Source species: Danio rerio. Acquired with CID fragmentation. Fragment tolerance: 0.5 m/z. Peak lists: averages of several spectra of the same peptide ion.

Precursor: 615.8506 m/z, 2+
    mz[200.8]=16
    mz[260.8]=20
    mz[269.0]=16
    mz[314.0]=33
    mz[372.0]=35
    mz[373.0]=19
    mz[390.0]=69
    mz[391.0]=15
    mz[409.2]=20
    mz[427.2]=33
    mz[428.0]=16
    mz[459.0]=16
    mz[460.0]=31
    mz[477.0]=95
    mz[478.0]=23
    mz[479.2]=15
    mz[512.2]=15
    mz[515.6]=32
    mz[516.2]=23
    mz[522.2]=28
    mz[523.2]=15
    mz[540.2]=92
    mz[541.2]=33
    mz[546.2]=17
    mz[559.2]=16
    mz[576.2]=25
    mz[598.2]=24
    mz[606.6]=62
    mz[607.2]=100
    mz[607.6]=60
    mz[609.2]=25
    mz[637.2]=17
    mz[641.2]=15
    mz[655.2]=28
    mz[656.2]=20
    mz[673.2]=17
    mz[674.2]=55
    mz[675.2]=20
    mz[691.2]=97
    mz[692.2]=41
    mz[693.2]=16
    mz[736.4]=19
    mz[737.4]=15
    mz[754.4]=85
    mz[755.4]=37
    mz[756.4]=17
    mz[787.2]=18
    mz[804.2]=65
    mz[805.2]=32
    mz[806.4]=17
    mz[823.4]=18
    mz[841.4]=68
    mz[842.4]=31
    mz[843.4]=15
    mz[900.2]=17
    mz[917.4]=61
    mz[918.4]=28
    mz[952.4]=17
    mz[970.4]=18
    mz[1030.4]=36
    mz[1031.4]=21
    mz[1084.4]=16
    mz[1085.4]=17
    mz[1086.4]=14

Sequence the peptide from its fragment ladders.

The precursor at m/z 615.8506 with charge 2+ has a neutral mass of 1229.687 Da.

y series | from C-terminus | start H2O + H+ (19.018):
y ion 390.0: +371.0 = an unresolved gap
y ion 477.0: +87.0 = S
y ion 576.2: +99.2 = V
y ion 691.2: +115.0 = D
y ion 804.2: +113.0 = L/I
y ion 917.4: +113.2 = L/I
y ion 1030.4: +113.0 = L/I
How far from the last y ion to MH+? 200.3 = possibly A + E, or C + P, or L/I + S, or T + V (order not shown)

b series read N-terminus first; origin at a proton (1.007):
b ion 314.0: +313.0 = an unresolved gap
b ion 427.2: +113.2 = L/I
b ion 540.2: +113.0 = L/I
b ion 655.2: +115.0 = D
b ion 754.4: +99.2 = V
b ion 841.4: +87.0 = S
b ion 970.4: +129.0 = E
b ion 1084.4: +114.0 = N
From: last b ion; to: whole peptide (MH+ - H2O); difference: 128.3 = K/Q

Combined: [200.3]LLLDVSEN(K/Q). These steps give only the mass of each gap. Read L as L or I.

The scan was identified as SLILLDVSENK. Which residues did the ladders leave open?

SL accounts for the 200.3 gap (calc. 200.116).
Calculated mass 1229.687 Da; observed 1229.687 Da.

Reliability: 0.99
Assigned peaks: y3 390.0, y4 477.0, y5 576.2, y6 691.2, y7 804.2, y8 917.4, y9 1030.4, y9^2 515.6, b3 314.0, b4 427.2, b5 540.2, b6 655.2, b7 754.4, b8 841.4, b9 970.4, b10 1084.4, y6-H2O 673.2, y7-NH3 787.2, b4-H2O 409.2, b5-H2O 522.2, b6-H2O 637.2, b8-H2O 823.4, b9-H2O 952.4, a5 512.2, y8^2 or y4-H2O 459.0, p-H2O^2 606.6, y3 isotope 391.0, y4 isotope 478.0, b5 isotope 541.2, y6 isotope 692.2, b7 isotope 755.4, y7 isotope 805.2, b8 isotope 842.4, y8 isotope 918.4, y9 isotope 1031.4